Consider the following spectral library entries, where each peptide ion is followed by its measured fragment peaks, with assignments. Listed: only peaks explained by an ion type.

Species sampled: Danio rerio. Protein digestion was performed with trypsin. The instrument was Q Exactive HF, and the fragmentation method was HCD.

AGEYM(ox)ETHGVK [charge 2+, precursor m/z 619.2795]
110.0720 9 H immonium
129.0663 74 b2
129.1027 36 y1-H2O
130.0867 35 y1-NH3
136.0760 56 Y immonium
147.1131 72 y1
159.0770 8 internal GE-CO
187.0717 30 internal GE
230.1111 10 a3
246.1823 14 y2
258.1091 100 b3
265.1194 14 internal EY-CO
293.1143 10 internal EY
303.2034 65 y3
311.1074 8 internal YM(ox)
350.1349 12 internal GEY
377.1982 8 y7-CH4SO 2+
393.1780 18 a4
409.1973 17 y7 2+
421.1721 14 b4
440.2630 42 y4
458.7307 41 y8-CH4SO 2+
490.7302 88 y8 2+
504.2101 11 b5-CH4SO
541.3099 45 y5
546.2461 45 y9-H2O 2+
551.7635 31 y10-CH4SO 2+
555.2516 22 y9 2+
574.7558 9 y10-H2O 2+
583.7623 55 y10 2+
587.2817 75 p-CH4SO 2+
610.2751 18 p-H2O 2+
652.3453 15 y6-H2O
670.3539 87 y6
753.3907 76 y7-CH4SO
799.3758 7 y7-H2O
817.3895 90 y7
916.4548 55 y8-CH4SO
935.3628 7 b8
980.4524 68 y8
992.3834 12 b9
1091.4557 21 b10
1109.4897 11 y9
Confidence: high

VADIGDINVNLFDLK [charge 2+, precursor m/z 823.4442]
120.0814 6 F immonium
129.1027 9 y1-H2O
130.0867 6 y1-NH3
143.1183 15 a2
147.1130 12 y1
171.1130 23 b2
201.1239 35 internal DI-CO
229.1177 9 internal DI
260.1978 12 y2
286.1403 100 b3
343.1634 4 internal DIN
371.2299 21 a4
375.2260 9 y3
399.2250 6 b4
401.1680 8 internal DIGD
441.2446 4 internal INVN
522.2928 14 y4
571.2756 8 b6
635.3813 9 y5
749.4210 23 y6
848.4893 13 y7
962.5329 32 y8
1075.6210 17 y9
1190.6449 13 y10
1247.6671 60 y11
1360.7495 6 y12
1475.7836 7 y13
Confidence: high

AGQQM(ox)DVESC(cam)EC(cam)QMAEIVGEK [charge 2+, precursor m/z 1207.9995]
129.1026 11 y1-H2O
147.1131 18 y1
257.1244 15 b3
333.1767 100 y3
385.1829 14 b4
432.2467 60 y4
545.3312 26 y5
647.2472 15 b6
674.3720 30 y6
682.3185 17 b7-CH4SO
728.3060 16 b7-H2O
729.2890 17 b7-NH3
745.4050 31 y7
876.4558 24 y8
1164.5261 38 y10
1293.5753 23 y11
1453.5953 30 y12
1540.6450 59 y13
1669.6930 50 y14
1883.8055 18 y16
Confidence: high

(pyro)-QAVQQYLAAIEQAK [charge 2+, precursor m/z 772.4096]
129.1030 54 y1-H2O
130.0863 25 y1-NH3
136.0757 25 Y immonium
147.1130 60 y1
201.1236 21 y2-NH3
254.1517 21 a3
282.1465 30 b3
410.2057 34 b4
475.2544 44 y4
538.2648 52 b5
659.3746 39 y6
701.3271 45 b6
730.4153 100 y7
843.5039 54 y8
1006.5690 68 y9
Confidence: high